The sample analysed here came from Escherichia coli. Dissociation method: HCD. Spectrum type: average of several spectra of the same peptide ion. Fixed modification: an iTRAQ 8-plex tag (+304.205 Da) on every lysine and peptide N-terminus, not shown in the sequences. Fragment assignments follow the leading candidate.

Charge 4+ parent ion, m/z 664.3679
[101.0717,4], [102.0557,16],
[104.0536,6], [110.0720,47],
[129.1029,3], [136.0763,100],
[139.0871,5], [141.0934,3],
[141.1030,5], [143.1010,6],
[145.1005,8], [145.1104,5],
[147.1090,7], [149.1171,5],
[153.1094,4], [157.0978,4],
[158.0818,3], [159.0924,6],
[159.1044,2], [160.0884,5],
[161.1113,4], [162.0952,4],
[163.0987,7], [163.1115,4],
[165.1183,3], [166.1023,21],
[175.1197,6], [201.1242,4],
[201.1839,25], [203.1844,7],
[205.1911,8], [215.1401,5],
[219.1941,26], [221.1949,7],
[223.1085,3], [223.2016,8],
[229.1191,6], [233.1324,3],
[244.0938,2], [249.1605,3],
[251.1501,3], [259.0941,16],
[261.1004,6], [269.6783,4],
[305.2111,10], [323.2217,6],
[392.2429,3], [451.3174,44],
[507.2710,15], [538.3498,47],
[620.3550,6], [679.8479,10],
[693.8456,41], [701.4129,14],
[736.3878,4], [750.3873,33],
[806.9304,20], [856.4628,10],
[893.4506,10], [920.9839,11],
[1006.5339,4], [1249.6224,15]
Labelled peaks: 451.32 (y1+ +K), 538.35 (y2+ +S), 269.68 (y2++), 701.41 (y3+ +Y), 392.24 (b1+ +S), 507.27 (b2+ +D), 620.36 (b3+ +L), 893.45 (b6+ +SAD), 1006.53 (b7+ +I), 1249.62 (b9+ +NE), 693.85 (b10++ +H), 750.39 (b11++ +L), 806.93 (b12++ +I), 856.46 (b13++ +V), 920.98 (b14++ +E), 201.12 (LS internal), 229.12 (DL internal), 244.09 (NE internal), 251.15 (HL internal), 102.06 (E immonium), 110.07 (H immonium), 136.08 (Y immonium), 305.21 (intact tag)
Best match: SDLSADINEHLIVELYSK [confident]
Elemental formula: C104[13C]14H192N28[15N]2O38
Matched intensity: 64%
Backbone bonds with an ion: 14 of 17
Protein match: Small ribosomal subunit protein uS4 (rpsD, P0A7V8)
Protein positions: 189-206
Residues the ladder does not order: S4-D6, N8-E9